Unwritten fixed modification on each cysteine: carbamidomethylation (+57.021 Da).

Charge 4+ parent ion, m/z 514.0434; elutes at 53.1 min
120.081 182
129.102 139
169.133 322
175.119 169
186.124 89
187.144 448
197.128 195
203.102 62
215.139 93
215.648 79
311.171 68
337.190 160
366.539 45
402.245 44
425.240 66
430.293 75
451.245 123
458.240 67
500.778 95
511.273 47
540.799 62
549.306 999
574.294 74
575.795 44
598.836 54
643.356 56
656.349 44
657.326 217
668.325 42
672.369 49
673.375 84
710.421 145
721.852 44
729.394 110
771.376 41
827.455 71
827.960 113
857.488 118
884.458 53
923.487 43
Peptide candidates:
- TLGKPVNFVPVIDQDVRR	secure
PTMs: none
Formula: C92H153N27O26
Theoretical neutral mass: 2052.1480 Da
Mass error: -1.7 ppm
Bonds covered: 11 of 17
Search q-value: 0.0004
Measured neutral mass: 2052.144 Da
Order not fixed by the main ion series: T1-L2, G3-K4, P5-V6, I12-D13, Q14-D15, V16-R17
Peak labels:
ion	m/z
immonium F	120.081
y1	175.119
internal-GK	186.124
a2	187.144
b2-H2O	197.128
b2	215.139
y3++	215.648
internal-PVN	311.171
y5++	337.190
y9+++	366.539
internal-PVID	425.240
y3	430.293
y7++	451.245
internal-PVNF	458.240
y8++	500.778
y9-NH3++	540.799
y9++	549.306
y10++	598.836
y5-NH3	656.349
internal-PVIDQD	668.325
y11++	672.369
y5	673.375
b7	710.421
y12++	729.394
y6-NH3	771.376
y14++	827.455
y14++ iso1	827.960
b8	857.488
y7-NH3	884.458

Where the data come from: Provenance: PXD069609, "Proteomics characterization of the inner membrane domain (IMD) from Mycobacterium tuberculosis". Organism of origin: Mycobacterium tuberculosis TBR27. Protein digestion was performed with trypsin. Run on Q Exactive.